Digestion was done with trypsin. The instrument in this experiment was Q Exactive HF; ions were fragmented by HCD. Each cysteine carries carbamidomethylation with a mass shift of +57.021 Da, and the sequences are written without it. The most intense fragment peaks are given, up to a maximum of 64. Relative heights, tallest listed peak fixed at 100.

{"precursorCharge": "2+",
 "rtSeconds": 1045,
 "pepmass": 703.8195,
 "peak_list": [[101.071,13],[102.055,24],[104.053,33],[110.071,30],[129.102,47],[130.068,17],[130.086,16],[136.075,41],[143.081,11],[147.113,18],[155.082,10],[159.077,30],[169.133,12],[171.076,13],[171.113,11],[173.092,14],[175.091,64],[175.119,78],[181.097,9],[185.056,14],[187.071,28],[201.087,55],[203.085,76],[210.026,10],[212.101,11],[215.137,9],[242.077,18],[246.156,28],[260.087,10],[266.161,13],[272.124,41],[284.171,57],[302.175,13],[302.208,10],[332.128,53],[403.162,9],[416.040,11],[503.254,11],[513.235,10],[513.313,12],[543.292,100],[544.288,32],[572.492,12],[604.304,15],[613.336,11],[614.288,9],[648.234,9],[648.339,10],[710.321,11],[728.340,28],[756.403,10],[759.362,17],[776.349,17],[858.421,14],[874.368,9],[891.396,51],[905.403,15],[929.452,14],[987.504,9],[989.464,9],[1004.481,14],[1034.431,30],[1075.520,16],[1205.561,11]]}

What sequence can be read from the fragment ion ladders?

For the precursor at m/z 703.8195 in charge state 2+, the neutral mass is 1405.624 Da.

y ions read from the C-terminal end; the starting point is water plus a proton (19.018):
y1 147.113: +128.095 = K
y2 284.171: +137.058 = H
y4 513.235: +229.064 = a gap that could be D + N
y5 614.288: +101.053 = T
y6 728.340: +114.052 = N
y7 891.396: +163.056 = Y
y8 1004.481: +113.085 = L/I
y9 1075.520: +71.039 = A
MH+ - last y ion: 331.11 = residues left unassigned

b ladder, starting at 1.007 for a proton, read from the N-terminus:
b2 203.085: +202.078 = a gap that could be A + M, or D + S, or T + T
b3 332.128: +129.043 = E
b4 403.162: +71.034 = A

Partial sequence: <202.078>EALYNT<229.064>HK. Mass does not tell L from I, so L stands for either.

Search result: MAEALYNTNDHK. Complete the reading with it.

MA weighs 202.078, for the gap of 202.078.
ND weighs 229.070, for the gap of 229.064.
Total: 1405.630 Da calculated, 1405.624 Da from the precursor.

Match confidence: 99%
Identified fragments:
b2: 203.085
a2: 175.091
y2: 284.171
b3: 332.128
y7: 891.396
y1-H2O: 129.102
imm Y: 136.075
internal AEA: 272.124
imm M: 104.053
imm H: 110.071
y6: 728.340
imm E: 102.055
y1: 147.113
y1-NH3: 130.086
y9: 1075.520
y8: 1004.481
y2-H2O: 266.161
y6-H2O: 710.321
y4: 513.235
b4: 403.162
y5: 614.288
y7-NH3: 874.368